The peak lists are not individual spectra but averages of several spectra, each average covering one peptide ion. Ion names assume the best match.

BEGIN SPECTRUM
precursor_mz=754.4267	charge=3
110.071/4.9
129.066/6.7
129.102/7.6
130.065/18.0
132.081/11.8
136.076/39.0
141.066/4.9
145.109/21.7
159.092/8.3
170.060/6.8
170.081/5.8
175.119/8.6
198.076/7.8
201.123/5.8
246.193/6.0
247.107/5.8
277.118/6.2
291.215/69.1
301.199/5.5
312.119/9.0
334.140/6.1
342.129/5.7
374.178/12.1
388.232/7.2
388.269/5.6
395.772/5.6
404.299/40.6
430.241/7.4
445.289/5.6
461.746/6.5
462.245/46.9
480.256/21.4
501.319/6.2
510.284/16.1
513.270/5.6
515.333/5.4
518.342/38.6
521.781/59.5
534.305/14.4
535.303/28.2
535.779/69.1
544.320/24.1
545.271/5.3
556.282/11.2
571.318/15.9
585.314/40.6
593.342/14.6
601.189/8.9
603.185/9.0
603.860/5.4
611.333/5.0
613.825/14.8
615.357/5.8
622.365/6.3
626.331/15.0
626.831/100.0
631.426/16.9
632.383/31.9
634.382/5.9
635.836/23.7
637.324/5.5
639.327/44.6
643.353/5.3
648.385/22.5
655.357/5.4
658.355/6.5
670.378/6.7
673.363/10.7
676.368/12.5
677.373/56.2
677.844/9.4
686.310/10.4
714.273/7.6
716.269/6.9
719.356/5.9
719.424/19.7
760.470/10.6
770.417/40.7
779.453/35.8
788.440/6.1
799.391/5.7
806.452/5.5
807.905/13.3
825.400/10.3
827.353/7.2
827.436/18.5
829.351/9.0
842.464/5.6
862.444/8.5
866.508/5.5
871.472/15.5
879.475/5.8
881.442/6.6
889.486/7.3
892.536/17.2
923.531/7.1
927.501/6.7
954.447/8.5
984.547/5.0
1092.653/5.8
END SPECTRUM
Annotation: imm. Y at 136.076, tag ion at 145.109, y1 at 291.215, b2 at 374.178, y2 at 404.299, b5^2 at 462.245, y3-17 at 501.319, y3 at 518.342, b6^2 at 535.779, b7^2 at 585.314, y4-17 at 615.357, b8-18^2 at 626.831, y4 at 632.383, b8^2 at 635.836, b9-18^2 at 676.368, y5 at 779.453, y6 at 892.536, y8 at 1092.653
Sequence: [+144.1021]-NDK[+144.1021]YNFVTVLFNNLK[+144.1021] (confidence 99%)
PTMs: an iTRAQ 4-plex tag on the N-terminus, an iTRAQ 4-plex tag on K3 and an iTRAQ 4-plex tag on K15; Theoretical neutral mass: 2260.2581 Da; Share of listed intensity explained: 40%; Order taken from the database: N1-D2, K3-N5

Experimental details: Organism(s): Plasmodium falciparum. Tandem mass spectra were obtained by HCD.